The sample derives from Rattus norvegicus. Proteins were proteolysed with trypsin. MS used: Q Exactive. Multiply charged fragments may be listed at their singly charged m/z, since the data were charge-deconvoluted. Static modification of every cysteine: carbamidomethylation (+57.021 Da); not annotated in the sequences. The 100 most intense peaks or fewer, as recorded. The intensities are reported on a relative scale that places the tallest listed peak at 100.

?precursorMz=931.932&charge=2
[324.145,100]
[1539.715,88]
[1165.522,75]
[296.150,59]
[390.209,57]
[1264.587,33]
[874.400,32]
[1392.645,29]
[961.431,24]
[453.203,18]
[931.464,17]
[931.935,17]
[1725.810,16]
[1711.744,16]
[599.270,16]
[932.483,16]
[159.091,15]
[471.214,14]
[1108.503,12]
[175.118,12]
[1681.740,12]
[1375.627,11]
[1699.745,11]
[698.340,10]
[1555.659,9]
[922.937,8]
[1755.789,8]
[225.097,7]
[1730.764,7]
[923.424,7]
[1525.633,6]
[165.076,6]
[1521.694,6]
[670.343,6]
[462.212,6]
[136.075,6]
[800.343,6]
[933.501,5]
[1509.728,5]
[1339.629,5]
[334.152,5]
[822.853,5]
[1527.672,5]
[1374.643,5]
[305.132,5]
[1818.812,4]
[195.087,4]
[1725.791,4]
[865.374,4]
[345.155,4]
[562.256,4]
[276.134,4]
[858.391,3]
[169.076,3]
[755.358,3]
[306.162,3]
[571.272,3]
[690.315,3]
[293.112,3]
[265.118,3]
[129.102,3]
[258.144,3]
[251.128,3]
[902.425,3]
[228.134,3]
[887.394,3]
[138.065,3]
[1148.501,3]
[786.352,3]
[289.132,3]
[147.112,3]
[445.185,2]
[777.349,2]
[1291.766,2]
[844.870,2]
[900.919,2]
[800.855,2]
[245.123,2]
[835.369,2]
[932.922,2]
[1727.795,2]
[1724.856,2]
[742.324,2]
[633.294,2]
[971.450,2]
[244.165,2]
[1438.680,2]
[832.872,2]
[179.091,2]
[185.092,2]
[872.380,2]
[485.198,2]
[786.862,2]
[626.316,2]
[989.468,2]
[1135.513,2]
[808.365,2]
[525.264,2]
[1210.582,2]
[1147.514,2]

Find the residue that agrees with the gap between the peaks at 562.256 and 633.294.
The spacing of 71.038 matches alanine (A), whose residue mass is 71.037.

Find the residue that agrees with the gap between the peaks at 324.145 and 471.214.
Peak-to-peak difference 147.069; matches phenylalanine (F), residue mass 147.068.

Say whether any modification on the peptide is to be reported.
No, none to report.

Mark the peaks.
159.091 imm W
175.118 y1
185.092 internal SP
228.134 internal QV
245.123 y2-NH3
276.134 internal FQ
296.150 a2
306.162 internal WF-CO
324.145 b2
334.152 internal WF
390.209 y4
453.203 b3-H2O
462.212 internal WFQ
471.214 b3
485.198 internal PSGAGD
562.256 y6
571.272 a4
599.270 b4
633.294 y7
670.343 a5
690.315 y8
698.340 b5
755.358 b6
777.349 y9
844.870 b17 2+
874.400 y10
902.425 b7
923.424 precursor-NH3 2+
931.935 precursor 2+
961.431 y11
971.450 b8-H2O
989.468 b8
1108.503 y12
1147.514 y13-H2O
1148.501 y13-NH3
1165.522 y13
1264.587 y14
1374.643 y15-H2O
1375.627 y15-NH3
1392.645 y15
1521.694 y16-H2O
1539.715 y16
1725.791 y17

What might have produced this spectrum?
HWFQVGFSPSGAGDGASR, 99%

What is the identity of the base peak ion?
m/z 324.145 is b2: the first 2 residues (HW), charge 1+.

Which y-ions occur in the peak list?
y1, y4, y6, y7, y8, y9, y10, y11, y12, y13, y14, y15, y16 and y17.